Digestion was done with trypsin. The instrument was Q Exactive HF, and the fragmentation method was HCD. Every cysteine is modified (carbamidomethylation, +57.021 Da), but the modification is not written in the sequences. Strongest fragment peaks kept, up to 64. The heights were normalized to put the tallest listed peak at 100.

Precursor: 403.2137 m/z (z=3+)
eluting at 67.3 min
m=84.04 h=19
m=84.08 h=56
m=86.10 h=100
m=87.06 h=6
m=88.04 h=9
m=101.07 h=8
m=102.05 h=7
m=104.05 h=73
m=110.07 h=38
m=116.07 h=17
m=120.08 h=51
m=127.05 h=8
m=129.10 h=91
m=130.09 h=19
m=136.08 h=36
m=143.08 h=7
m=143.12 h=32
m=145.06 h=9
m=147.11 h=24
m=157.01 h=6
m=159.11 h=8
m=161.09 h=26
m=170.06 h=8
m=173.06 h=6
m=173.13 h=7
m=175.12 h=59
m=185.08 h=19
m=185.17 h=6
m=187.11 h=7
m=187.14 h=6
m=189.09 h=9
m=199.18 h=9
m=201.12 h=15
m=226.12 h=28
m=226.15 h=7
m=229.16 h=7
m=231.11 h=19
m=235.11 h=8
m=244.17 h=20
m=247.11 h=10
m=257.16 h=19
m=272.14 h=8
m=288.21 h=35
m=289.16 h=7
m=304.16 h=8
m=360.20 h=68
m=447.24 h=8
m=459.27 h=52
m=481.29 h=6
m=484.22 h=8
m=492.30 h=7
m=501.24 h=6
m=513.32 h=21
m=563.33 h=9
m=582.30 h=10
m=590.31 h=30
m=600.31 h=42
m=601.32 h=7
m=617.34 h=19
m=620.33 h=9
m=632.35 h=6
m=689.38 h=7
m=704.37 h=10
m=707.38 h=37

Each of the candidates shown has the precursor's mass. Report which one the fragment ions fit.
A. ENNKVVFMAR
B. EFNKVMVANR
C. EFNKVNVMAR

Candidate B. A count of matched b and y ions gives 1 for A, 6 for B and 3 for C.

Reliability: high, 99%
Interpreted peaks: 84.04 -> imm. E-H2O, 84.08 -> imm. K-NH3, 87.06 -> imm. N, 102.05 -> a1, 104.05 -> imm. M, 120.08 -> imm. F, 175.12 -> y1, 272.14 -> y2-NH3, 289.16 -> y2, 360.20 -> y3, 459.27 -> y4, 501.24 -> b4-H2O, 590.31 -> y5, 600.31 -> b5-H2O, 689.38 -> y6